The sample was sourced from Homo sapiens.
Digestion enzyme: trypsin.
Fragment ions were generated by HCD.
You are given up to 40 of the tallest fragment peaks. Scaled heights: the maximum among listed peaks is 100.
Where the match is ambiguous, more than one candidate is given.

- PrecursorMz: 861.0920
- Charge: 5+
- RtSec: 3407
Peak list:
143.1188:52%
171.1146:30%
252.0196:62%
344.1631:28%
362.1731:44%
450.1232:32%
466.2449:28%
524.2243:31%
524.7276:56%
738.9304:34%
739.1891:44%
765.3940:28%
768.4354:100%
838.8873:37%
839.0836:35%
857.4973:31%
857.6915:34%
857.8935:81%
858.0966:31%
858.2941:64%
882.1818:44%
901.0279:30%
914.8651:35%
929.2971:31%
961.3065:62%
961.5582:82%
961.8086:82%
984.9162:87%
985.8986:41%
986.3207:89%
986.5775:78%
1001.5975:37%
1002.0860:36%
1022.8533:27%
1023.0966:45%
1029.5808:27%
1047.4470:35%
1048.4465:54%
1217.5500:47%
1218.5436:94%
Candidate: (+42.01)-ATFVELSTKAKMPIVGLGTWKSPLGKVKEAVKVAIDAGYR
Probability: 60%
Measured neutral mass: 4300.424 Da
Ions assigned: 466.2449 [y4]; 765.3940 [y7]; 914.8651 [y26^3+]; 984.9162 [y28^3+]; 362.1731 [b3]; 961.5582 [b27^3+]; 344.1631 [b3-H2O]; 857.4973 [precursor-H2O^5+]; 857.6915 [precursor-NH3^5+]; 857.8935 [precursor-NH3^5+ 13C]; 858.0966 [precursor-NH3^5+ 13C2]; 858.2941 [precursor-NH3^5+ 13C3]